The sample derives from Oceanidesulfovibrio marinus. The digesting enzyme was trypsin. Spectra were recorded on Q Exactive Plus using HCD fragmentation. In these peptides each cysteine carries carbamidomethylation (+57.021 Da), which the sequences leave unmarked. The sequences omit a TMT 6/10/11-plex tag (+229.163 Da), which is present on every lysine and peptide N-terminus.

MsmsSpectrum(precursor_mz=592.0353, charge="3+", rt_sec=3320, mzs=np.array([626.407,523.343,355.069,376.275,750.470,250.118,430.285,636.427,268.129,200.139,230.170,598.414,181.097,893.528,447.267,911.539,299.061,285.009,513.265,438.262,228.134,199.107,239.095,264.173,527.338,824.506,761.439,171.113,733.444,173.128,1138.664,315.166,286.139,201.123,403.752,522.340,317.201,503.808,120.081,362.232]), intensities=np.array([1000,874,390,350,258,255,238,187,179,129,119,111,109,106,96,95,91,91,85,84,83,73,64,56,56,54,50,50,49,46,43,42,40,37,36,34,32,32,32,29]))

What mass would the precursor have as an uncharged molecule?
Multiplying (m/z − 1.00728) by 3 gives a neutral mass of 1773.084 Da.

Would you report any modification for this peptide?
Modifications to report: none.

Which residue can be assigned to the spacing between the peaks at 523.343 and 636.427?
Observed 113.084, residue mass 113.084, matched to leucine or isoleucine (L/I).

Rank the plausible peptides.
SLPVPTSINIFK
Probability: 99%
Other possibilities: n/a

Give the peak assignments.
626.407 [b4], 523.343 [y2], 376.275 [y1], 750.470 [y4], 430.285 [b2], 636.427 [y3], 268.129 [PTS-18 internal], 200.139 [IN-28 internal], 230.170 [cleaved tag], 598.414 [a4], 181.097 [PT-18 internal], 893.528 [b7-18], 911.539 [b7], 513.265 [PTSIN internal], 228.134 [IN internal], 199.107 [PT internal], 527.338 [b3], 824.506 [b6], 171.113 [PT-28 internal], 733.444 [y4-17], 173.128 [SI-28 internal], 1138.664 [b9], 315.166 [SIN internal], 286.139 [PTS internal], 201.123 [SI internal], 317.201 [b1], 120.081 [F immonium]

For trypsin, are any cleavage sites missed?
Missed cleavages: none.

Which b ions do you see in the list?
b1, b2, b3, b4, b6, b7 and b9.

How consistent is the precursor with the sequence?
A theoretical m/z of 592.0341 puts the error at +2.0 ppm.